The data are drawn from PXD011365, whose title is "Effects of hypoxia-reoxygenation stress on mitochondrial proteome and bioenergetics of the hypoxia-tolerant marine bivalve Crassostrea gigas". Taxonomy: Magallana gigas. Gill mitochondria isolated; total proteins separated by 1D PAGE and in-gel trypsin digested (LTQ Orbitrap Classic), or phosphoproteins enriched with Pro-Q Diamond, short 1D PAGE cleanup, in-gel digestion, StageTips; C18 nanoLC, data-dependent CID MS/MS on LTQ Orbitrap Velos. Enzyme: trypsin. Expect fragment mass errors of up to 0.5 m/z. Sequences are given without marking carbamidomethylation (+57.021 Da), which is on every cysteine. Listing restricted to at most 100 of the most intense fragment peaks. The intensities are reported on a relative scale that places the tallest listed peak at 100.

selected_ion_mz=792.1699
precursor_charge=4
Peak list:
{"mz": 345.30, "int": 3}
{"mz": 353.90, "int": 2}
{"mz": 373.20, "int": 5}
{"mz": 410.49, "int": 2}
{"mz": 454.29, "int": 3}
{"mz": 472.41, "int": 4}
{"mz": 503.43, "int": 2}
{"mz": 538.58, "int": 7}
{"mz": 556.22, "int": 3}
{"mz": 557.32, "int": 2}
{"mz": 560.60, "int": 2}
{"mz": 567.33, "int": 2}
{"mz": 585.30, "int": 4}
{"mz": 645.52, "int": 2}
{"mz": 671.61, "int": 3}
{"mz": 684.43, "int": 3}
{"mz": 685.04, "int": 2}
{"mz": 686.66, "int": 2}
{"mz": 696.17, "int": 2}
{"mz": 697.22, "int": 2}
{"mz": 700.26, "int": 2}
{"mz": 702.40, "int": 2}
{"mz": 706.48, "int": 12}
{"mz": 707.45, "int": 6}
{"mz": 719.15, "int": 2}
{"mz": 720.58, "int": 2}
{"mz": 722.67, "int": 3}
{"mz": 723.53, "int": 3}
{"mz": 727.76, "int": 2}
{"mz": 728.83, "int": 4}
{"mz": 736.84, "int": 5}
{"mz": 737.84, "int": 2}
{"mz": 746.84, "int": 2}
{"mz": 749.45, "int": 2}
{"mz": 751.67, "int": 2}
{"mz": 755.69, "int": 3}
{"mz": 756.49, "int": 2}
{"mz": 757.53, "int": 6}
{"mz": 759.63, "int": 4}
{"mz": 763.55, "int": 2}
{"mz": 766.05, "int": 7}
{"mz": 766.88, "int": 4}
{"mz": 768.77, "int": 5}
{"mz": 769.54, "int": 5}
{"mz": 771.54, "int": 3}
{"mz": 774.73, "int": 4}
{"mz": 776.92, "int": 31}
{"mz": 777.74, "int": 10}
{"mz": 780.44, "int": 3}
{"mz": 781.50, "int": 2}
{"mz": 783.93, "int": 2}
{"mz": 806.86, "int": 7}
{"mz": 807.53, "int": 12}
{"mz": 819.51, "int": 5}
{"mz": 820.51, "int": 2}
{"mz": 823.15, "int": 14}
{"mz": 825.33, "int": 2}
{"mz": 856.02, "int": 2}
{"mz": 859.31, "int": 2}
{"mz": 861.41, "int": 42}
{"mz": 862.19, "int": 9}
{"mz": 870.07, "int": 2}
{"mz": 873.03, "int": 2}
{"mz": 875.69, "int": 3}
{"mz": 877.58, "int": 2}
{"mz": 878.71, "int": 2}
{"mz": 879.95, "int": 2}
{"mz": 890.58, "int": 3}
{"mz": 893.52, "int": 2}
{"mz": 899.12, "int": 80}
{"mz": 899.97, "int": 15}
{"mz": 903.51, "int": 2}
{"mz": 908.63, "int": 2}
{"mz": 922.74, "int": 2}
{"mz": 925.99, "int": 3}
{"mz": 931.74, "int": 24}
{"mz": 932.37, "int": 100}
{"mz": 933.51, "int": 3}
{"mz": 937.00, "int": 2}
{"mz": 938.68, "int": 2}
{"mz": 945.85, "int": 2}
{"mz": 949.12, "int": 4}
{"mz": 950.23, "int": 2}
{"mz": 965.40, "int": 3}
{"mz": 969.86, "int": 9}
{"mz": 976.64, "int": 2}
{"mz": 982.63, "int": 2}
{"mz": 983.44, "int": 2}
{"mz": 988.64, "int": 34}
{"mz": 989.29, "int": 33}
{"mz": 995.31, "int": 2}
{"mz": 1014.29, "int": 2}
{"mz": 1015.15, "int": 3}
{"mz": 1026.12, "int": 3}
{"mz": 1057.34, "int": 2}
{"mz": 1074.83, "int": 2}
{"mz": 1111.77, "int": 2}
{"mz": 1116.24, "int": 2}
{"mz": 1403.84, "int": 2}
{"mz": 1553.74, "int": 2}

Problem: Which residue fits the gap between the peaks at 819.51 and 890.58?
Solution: A difference of 71.07 is observed; it matches alanine (A), residue mass 71.04.

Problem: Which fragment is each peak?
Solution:
| m/z | ion |
|---|---|
| 706.48 | y6 |
| 819.51 | y7 |
| 890.58 | y8 |
| 1026.12 | y18^2+ |
| 823.15 | y23^3+ |
| 861.41 | y24^3+ |
| 969.86 | y27^3+ |
| 988.64 | y28^3+ |
| 373.20 | b4 |
| 585.30 | b6 |
| 776.92 | b16^2+ |
| 899.12 | y25^3+ or b26^3+ |
| 707.45 | y6 iso1 |
| 820.51 | y7 iso1 |

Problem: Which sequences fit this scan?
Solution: TTGIVLDSGDGVTHTVPIYEGYALPHAILR - probable or TTGIVLDSGDGVTHTVPIYEGYALPHAIIR - outside chance
The I/L forms fit the peaks equally well.

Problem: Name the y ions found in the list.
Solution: y6, y7, y8, y18, y23, y24, y27 and y28.